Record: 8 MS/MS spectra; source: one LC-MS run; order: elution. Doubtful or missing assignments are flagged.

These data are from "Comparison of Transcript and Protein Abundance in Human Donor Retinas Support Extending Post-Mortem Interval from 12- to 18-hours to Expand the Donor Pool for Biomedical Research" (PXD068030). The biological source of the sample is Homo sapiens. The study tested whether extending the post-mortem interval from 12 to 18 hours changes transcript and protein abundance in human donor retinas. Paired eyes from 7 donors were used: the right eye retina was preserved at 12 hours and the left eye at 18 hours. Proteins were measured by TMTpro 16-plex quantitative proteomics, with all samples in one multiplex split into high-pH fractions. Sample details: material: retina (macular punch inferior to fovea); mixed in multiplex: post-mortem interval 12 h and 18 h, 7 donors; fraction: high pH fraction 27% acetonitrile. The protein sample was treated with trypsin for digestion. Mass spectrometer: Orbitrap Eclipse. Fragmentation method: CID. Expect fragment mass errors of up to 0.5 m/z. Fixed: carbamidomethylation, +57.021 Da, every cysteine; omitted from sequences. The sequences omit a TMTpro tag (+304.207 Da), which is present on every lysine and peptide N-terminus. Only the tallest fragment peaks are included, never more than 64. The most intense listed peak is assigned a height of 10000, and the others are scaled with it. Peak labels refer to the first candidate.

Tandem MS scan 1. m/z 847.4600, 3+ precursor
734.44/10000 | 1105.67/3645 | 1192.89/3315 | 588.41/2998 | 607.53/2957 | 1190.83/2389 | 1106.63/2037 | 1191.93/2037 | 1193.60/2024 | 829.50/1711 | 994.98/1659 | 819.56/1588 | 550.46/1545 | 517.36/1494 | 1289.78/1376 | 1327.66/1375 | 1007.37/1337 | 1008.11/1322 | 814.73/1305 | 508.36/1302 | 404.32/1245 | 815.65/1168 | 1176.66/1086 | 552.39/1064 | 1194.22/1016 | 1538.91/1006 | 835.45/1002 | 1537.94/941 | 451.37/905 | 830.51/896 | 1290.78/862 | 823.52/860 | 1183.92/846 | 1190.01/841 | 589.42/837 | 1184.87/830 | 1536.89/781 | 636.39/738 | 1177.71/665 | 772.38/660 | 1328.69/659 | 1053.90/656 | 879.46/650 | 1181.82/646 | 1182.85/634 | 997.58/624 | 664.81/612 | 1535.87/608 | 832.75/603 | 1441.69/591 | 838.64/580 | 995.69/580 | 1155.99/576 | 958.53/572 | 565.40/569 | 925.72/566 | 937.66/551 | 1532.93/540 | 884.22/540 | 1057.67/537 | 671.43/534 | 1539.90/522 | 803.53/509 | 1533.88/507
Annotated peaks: 451.37 = y1, 552.39 = y2, 772.38 = y8 2+, 823.52 = b4, 1327.66 = b9, 1441.69 = b10, 937.66 = b11 2+, 994.98 = b12 2+
Ranked matches:
1. ELFESSTNN(deam)NKDTK [0.65]
2. ELFESSTNNN(deam)KDTK [0.20]
3. ELFESSTN(deam)NNKDTK [0.05]
The site of the modification is ambiguous.

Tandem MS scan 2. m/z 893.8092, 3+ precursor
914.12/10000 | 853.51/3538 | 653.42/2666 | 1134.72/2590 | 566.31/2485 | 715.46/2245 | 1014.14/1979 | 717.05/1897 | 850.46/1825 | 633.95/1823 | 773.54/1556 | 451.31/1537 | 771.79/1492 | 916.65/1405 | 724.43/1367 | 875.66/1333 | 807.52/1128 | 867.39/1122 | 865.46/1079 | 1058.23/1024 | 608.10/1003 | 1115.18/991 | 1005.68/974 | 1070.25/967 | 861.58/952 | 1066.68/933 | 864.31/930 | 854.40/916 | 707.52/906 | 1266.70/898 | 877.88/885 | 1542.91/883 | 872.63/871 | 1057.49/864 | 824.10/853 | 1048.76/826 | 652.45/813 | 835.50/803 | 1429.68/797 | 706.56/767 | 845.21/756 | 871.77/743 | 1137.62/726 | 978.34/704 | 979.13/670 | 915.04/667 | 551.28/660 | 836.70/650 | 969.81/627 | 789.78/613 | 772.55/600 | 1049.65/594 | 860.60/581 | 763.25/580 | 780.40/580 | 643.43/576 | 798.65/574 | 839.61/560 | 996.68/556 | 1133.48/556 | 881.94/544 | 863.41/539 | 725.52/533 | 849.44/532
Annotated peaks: 451.31 = y1, 566.31 = y2, 653.42 = y3, 724.43 = y4, 853.51 = y5, 1066.68 = y7, 1137.62 = y8, 707.52 = y10 2+, 551.28 = b2, 867.39 = b5, 1266.70 = b9, 633.95 = b9 2+, 1429.68 = b10, 715.46 = b10 2+, 1542.91 = b11, 771.79 = b11 2+, 807.52 = b12 2+, 864.31 = b13 2+, 914.12 = b14 2+, 1014.14 = b16 2+, 1057.49 = b17 2+, 1115.18 = b18 2+, 835.50 = y5-H2O, 850.46 = b5-NH3, 798.65 = b12-H2O 2+, 1048.76 = b17-H2O 2+, 725.52 = y4 M+1, 854.40 = y5 M+1
Ranked matches:
1. FVSQTN(deam)GNLYIANVEASDK [0.70]
2. FVSQTNGN(deam)LYIANVEASDK [0.20]
The site of the modification is ambiguous.

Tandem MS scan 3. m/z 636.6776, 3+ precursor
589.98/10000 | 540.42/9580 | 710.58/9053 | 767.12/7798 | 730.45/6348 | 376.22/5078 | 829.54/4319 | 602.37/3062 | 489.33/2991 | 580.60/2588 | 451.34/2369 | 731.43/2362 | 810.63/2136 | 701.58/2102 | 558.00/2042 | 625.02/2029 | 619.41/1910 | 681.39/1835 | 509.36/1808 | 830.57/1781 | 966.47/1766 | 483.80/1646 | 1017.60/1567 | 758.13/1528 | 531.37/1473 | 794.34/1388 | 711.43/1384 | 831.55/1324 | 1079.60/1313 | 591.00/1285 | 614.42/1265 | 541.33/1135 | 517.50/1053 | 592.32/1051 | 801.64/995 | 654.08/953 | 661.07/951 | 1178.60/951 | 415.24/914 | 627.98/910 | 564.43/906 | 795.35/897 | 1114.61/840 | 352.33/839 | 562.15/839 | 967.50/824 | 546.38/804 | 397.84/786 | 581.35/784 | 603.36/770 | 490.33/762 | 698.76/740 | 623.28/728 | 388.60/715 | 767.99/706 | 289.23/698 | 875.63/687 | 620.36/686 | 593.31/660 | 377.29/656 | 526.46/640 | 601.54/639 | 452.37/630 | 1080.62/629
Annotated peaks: 289.23 = y2, 376.22 = y3, 489.33 = y4, 602.37 = y5, 730.45 = y6, 829.54 = y7, 415.24 = y7 2+, 1114.61 = y10, 558.00 = y10 2+, 614.42 = y11 2+, 681.39 = b3, 794.34 = b4, 397.84 = b4 2+, 966.47 = b6, 1079.60 = b7, 540.42 = b7 2+, 1178.60 = b8, 589.98 = b8 2+, 654.08 = b9 2+, 710.58 = b10 2+, 767.12 = b11 2+, 810.63 = b12 2+, 531.37 = b7-H2O 2+, 701.58 = b10-H2O 2+, 758.13 = b11-H2O 2+, 801.64 = b12-H2O 2+, 377.29 = y3 M+1, 490.33 = y4 M+1, 603.36 = y5 M+1, 731.43 = y6 M+1, 795.35 = b4 M+1, 830.57 = y7 M+1, 967.50 = b6 M+1, 1080.62 = b7 M+1
Ranked matches:
1. DTCLN(deam)GLVQLLSNR [0.95]

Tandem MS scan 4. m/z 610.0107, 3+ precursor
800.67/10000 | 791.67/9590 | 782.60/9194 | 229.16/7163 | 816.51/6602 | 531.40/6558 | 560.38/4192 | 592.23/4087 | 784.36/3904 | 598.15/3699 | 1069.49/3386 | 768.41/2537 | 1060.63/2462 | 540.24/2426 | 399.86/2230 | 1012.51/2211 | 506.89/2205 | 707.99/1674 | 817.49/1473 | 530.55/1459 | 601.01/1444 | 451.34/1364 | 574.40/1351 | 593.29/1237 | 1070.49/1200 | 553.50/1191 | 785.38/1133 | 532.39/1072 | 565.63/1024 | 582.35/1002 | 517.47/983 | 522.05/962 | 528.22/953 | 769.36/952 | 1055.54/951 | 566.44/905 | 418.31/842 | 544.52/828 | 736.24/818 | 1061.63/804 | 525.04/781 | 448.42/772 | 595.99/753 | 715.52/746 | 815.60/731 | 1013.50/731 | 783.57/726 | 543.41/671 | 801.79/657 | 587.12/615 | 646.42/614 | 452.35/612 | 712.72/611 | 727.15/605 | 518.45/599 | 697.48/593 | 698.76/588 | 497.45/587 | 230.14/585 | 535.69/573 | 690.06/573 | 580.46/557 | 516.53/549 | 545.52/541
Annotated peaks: 229.16 = y2, 543.41 = y5, 768.41 = y7, 1012.51 = y9, 418.31 = b1, 531.40 = b2, 715.52 = b4, 816.51 = b5, 1060.63 = b7, 707.99 = b10 2+, 800.67 = b12 2+, 697.48 = b4-H2O, 522.05 = b7-H2O 2+, 791.67 = b12-H2O 2+, 532.39 = b2 M+1, 769.36 = y7 M+1, 817.49 = b5 M+1, 1013.50 = y9 M+1, 1061.63 = b7 M+1
Ranked matches:
1. IIPSTPFPQEGQPL [0.99]

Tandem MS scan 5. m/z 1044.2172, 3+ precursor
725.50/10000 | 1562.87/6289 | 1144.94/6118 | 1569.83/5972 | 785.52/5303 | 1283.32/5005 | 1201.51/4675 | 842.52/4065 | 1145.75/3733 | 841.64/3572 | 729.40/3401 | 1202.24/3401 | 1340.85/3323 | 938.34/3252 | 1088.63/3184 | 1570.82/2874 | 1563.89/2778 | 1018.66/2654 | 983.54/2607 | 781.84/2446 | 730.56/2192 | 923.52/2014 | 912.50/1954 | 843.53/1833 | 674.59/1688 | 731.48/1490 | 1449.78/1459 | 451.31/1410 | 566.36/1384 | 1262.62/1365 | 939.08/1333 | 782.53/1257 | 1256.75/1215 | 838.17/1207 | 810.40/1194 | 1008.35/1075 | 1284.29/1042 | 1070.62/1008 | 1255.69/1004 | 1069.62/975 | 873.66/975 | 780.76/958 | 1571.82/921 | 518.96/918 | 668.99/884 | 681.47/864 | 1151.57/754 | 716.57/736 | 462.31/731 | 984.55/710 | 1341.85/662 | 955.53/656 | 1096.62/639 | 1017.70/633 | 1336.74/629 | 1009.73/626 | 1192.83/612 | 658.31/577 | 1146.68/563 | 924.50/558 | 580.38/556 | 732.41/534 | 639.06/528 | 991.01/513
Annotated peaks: 451.31 = y1, 566.36 = y2, 729.40 = y3, 842.52 = y4, 955.53 = y5, 1069.62 = y6, 1255.69 = y7, 780.76 = b11 2+, 938.34 = b14 2+, 1088.63 = b16 2+, 1144.94 = b17 2+, 1201.51 = b18 2+, 1283.32 = b19 2+, 1340.85 = b20 2+, 1192.83 = b18-H2O 2+, 843.53 = y4 M+1
Ranked matches:
1. VHTVEDYQ(deam)AIVDAEWNILYDK [0.50]
2. VHTVEDYQAIVDAEWN(deam)ILYDK [0.35]
The site of the modification is ambiguous.

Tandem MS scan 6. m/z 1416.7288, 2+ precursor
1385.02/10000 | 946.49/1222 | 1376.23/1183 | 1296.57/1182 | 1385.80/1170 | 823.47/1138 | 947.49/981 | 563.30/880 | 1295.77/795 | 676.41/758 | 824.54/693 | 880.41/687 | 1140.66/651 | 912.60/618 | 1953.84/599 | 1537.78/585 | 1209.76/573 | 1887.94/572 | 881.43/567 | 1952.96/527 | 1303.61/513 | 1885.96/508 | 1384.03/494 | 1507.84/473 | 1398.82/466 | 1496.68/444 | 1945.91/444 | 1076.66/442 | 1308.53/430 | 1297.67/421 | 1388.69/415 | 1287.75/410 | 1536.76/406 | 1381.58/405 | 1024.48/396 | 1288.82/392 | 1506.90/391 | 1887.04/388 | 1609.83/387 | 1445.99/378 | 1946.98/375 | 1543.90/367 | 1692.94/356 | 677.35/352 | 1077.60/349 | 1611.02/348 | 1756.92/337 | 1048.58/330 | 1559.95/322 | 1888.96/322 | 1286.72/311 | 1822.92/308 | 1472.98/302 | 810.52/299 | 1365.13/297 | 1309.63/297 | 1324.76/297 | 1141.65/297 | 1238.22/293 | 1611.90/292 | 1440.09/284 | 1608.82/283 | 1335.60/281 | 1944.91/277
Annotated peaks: 946.49 = y8, 1295.77 = y11, 1608.82 = y14, 563.30 = b2, 676.41 = b3, 823.47 = b4, 880.41 = b5, 1076.66 = b7, 1536.76 = b11, 1885.96 = b14, 1048.58 = a7, 677.35 = b3 M+1, 824.54 = b4 M+1, 1077.60 = b7 M+1, 1887.04 = b14 M+1
Ranked matches:
1. EEIFGPVM(ox)SILSFDTEAEVLER as its M+1 isotope [0.70]

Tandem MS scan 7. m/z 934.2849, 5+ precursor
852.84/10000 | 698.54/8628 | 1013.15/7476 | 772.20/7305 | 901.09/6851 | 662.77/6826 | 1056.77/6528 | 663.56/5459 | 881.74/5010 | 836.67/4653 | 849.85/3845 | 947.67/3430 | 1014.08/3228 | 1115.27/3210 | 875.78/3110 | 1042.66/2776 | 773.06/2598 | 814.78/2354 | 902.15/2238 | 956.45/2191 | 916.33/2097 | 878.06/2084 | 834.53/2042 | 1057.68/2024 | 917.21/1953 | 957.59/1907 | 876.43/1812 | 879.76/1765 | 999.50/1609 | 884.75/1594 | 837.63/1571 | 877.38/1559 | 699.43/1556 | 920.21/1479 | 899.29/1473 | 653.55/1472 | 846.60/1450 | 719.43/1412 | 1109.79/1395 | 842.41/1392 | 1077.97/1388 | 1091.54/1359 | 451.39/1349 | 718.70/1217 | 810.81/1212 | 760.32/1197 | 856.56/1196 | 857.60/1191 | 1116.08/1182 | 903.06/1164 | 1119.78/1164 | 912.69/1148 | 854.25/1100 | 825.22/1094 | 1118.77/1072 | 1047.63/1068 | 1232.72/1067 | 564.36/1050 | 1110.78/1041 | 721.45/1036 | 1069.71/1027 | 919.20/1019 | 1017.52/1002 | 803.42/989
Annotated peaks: 451.39 = y1, 698.54 = y11 2+, 772.20 = y12 2+, 836.67 = y13 2+, 901.09 = y14 2+, 852.84 = y21 3+, 881.74 = y22 3+, 1115.27 = y28 3+, 721.45 = b4
Ranked matches:
1. TDSLTGEDSLLDCSLLSNPTTDLLEEFAPTAISAPVHK as its M+1 isotope [0.85]

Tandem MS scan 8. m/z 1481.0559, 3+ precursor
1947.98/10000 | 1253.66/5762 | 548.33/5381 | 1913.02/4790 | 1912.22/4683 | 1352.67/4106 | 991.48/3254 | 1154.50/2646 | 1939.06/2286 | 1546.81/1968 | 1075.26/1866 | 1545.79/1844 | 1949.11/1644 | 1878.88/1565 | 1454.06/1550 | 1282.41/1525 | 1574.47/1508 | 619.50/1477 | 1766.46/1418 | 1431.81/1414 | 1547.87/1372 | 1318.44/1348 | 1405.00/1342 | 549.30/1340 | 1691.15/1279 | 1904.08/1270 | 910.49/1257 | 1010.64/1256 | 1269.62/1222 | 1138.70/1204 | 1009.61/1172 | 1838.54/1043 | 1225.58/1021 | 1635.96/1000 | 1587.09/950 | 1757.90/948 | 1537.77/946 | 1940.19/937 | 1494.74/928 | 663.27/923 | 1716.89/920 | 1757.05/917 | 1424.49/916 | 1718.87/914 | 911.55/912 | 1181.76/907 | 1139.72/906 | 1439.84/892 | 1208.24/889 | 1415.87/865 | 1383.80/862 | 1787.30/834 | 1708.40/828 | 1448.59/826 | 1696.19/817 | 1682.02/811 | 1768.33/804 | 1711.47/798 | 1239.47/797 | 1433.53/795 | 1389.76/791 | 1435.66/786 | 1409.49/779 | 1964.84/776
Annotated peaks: 548.33 = y2, 619.50 = y3, 910.49 = y5, 1009.61 = y6, 1138.70 = y7, 1181.76 = y18 2+, 1239.47 = y19 2+, 1318.44 = y21 2+, 1269.62 = b9, 1964.84 = b15, 1405.00 = b23 2+, 1716.89 = b28 2+, 1766.46 = b29 2+, 1912.22 = b31 2+, 991.48 = y6-H2O, 1439.84 = b24-H2O 2+ or y23-H2O 2+, 1448.59 = y23 2+ or b24 2+, 1545.79 = y10 or b11, 1587.09 = y25 2+ or b26-H2O 2+, 549.30 = y2 M+1, 911.55 = y5 M+1, 1139.72 = y7 M+1
Ranked matches:
1. SIQYTDAGEYICTASN(deam)TIGQDSQSMYLEVQYAPK [0.30]
2. SIQYTDAGEYICTASNTIGQ(deam)DSQSMYLEVQYAPK [0.10]
3. SIQYTDAGEYICTASNTIGQDSQ(deam)SMYLEVQYAPK [0.10]
4. SIQYTDAGEYICTASNTIGQDSQSMYLEVQYAPK as its M+1 isotope [0.05]